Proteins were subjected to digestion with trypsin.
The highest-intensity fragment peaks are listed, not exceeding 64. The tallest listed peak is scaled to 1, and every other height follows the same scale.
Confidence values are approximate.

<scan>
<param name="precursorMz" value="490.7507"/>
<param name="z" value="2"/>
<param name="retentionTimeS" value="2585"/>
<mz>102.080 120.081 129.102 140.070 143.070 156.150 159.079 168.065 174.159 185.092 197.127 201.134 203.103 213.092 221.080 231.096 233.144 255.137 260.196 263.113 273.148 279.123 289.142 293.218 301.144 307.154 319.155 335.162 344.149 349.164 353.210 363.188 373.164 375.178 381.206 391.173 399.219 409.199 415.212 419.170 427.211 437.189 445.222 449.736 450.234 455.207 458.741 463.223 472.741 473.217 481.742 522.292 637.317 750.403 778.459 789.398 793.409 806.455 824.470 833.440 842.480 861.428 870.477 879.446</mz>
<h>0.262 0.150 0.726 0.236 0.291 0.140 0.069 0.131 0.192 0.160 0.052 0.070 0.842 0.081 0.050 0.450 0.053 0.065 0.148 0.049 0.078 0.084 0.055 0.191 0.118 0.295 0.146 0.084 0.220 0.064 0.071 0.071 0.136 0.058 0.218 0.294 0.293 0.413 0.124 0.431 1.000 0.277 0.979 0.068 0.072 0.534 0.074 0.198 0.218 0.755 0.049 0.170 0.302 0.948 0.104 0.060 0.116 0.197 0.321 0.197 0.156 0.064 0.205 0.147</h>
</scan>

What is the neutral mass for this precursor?
It comes to 979.487 Da, via (m/z − 1.00728) × 2.

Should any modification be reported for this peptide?
No reportable modification.

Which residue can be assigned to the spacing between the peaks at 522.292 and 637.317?
A residue mass of 115.027, that of aspartate (D), matches the observed gap of 115.025.

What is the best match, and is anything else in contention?
* TELDDFLK [99%]

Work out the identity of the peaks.
F immonium = 120.081; y1-H2O = 129.102; a2 = 203.103; b2 = 231.096; y2 = 260.196; p-H2O^2 = 481.742; y4 = 522.292; y5 = 637.317; y6 = 750.403; y7-H2O = 861.428; y7 = 879.446

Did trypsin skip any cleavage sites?
None were missed.